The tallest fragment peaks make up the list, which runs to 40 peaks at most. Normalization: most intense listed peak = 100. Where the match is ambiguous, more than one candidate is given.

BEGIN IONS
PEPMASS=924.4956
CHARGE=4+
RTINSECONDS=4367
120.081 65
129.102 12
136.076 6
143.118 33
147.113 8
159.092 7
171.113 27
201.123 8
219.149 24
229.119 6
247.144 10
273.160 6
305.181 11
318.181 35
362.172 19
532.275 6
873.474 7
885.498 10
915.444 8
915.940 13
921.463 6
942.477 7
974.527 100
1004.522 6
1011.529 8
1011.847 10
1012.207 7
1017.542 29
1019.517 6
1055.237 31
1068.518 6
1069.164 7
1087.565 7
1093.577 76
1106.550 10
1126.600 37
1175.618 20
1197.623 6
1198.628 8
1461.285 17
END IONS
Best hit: AVFVDLEPTVIDEIRNGPYRQLFHPEQLITGK
Confidence: 0.90
Modifications: none; Elemental formula: C169H264N44O49; Calculated monoisotopic mass: 3693.9519 Da; Mass error: +0.4 ppm; Bonds covered: 9 of 31; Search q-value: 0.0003; From protein: Tubulin alpha-4A chain (TUBA4A, P68366); Taxon: Homo sapiens; Precursor neutral mass: 3693.953 Da; Order not fixed by the main ion series: A1-V2, P8-H24, P25-I29, T30-G31
Explained peaks: 120.081: imm. F, 129.102: y1-H2O, 136.076: imm. Y, 143.118: a2, 147.113: y1, 171.113: b2, 201.123: y4-NH3^2+, 219.149: internal-VF-CO, 229.119: internal-DL, 247.144: internal-VF, 305.181: y3, 318.181: b3, 362.172: internal-FVD, 532.275: b5, 885.498: y8, 974.527: y25^3+, 1017.542: y26^3+, 1055.237: y27^3+, 1093.577: y28^3+, 1126.600: y29^3+, 1175.618: y30^3+, 1461.285: y25^2+

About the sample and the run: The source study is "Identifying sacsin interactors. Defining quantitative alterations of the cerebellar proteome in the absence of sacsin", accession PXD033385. Species in the dataset: Homo sapiens and Mus musculus. Conditions of this sample: strain: C57BL/6; material: cerebellum; genotype: wild type; extract: whole tissue lysate (8 M urea); method: Orbitrap Exploris 480. The proteins underwent trypsin digestion. The technique used to fragment the peptides was HCD.